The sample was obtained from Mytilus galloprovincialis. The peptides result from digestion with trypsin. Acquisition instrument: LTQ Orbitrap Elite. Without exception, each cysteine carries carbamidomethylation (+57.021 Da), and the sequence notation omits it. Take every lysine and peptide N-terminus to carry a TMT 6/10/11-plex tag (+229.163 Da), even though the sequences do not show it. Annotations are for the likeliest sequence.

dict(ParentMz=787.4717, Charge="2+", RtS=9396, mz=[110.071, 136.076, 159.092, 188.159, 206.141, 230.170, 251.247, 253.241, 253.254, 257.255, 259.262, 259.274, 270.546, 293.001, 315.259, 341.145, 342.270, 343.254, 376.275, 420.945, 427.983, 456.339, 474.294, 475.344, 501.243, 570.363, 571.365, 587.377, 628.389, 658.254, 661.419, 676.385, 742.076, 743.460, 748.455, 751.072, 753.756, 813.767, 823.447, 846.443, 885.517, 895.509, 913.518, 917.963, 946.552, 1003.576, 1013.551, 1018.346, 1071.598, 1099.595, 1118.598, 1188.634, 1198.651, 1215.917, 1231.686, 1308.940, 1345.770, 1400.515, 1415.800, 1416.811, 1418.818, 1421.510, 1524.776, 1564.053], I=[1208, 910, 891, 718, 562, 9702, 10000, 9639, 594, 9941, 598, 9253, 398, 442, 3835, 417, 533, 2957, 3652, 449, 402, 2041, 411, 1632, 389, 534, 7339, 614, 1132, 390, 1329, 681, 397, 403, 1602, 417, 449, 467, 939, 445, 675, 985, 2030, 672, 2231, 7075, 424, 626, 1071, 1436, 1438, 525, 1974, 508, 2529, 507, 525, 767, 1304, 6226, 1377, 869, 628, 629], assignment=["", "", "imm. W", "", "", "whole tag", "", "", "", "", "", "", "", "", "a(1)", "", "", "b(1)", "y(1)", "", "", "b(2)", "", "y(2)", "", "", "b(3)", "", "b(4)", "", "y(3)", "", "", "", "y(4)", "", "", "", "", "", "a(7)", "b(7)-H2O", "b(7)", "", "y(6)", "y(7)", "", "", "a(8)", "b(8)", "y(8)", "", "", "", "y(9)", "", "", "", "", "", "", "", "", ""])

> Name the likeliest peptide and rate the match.
ILDGPTSWVK
Estimated confidence: high
Could also be: none found

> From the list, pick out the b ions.
b1, b2, b3, b4, b7 and b8.

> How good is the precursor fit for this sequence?
Theoretical m/z 787.4713; mass error +0.5 ppm.

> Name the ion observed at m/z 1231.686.
m/z 1231.686, ion y(9), the last 9 residues (LDGPTSWVK), charge 1+.

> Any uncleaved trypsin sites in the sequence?
Zero missed sites.